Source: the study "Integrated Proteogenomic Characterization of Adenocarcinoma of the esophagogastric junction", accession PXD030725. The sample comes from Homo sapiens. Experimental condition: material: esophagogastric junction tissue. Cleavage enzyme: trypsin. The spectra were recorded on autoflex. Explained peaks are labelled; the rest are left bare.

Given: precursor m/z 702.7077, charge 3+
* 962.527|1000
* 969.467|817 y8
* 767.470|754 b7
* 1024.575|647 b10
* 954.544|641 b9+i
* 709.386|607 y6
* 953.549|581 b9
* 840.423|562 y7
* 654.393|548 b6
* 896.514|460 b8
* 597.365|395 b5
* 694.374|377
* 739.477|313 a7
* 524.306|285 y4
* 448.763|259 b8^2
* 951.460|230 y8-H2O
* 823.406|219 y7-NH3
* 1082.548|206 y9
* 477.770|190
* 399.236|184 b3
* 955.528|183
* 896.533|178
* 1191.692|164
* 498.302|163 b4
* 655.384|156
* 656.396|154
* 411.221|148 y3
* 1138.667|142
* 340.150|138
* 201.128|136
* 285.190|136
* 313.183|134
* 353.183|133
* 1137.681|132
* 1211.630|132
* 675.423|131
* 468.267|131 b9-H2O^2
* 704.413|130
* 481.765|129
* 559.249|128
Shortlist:
1. RLEVVGLEGAIEMGQIYTK (confident, 99%)
Modified residues: none | Calculated mass: 2105.1191 Da | Precursor error: -8.4 ppm | Matched intensity: 67% | Organism: Homo sapiens